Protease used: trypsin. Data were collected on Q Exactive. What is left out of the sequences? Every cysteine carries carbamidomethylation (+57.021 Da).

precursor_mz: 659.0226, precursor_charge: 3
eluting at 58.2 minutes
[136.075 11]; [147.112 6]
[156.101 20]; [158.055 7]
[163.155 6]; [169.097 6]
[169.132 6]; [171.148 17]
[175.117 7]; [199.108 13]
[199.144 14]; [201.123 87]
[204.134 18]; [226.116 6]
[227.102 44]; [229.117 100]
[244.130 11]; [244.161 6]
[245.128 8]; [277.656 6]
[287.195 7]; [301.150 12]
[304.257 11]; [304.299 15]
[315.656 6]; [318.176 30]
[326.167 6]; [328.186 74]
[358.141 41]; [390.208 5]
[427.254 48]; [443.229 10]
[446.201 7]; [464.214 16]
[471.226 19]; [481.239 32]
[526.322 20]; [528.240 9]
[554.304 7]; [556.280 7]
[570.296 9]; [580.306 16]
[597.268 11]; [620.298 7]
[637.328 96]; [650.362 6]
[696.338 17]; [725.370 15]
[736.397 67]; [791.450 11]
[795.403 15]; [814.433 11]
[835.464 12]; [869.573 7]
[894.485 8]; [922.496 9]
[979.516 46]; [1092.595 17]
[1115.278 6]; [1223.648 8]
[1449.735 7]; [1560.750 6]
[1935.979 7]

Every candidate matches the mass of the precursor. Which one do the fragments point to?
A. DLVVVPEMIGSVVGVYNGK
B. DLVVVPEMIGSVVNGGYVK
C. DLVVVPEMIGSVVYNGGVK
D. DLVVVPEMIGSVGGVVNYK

It is A, DLVVVPEMIGSVVGVYNGK. b and y ions matched: 18 for A, 14 for B, 14 for C and 13 for D.

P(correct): 0.99
Annotated peaks: imm Y = 136.075, y1 = 147.112, VV-CO internal = 171.148, PE-CO internal = 199.108, VV internal = 199.144, a2 = 201.123, y2 = 204.134, GSV-H2O internal = 226.116, PE internal = 227.102, b2 = 229.117, GSV internal = 244.130, y3-NH3 = 301.150, y3 = 318.176, VPE internal = 326.167, b3 = 328.186, PEM internal = 358.141, b4 = 427.254, y4-NH3 = 464.214, PEMI internal = 471.226, y4 = 481.239, b5 = 526.322, y5 = 580.306, y6-NH3 = 620.298, y6 = 637.328, y14++ = 725.370, y7 = 736.397, y8 = 835.464, y9 = 922.496, y10 = 979.516, y11 = 1092.595, y12 = 1223.648, y14 = 1449.735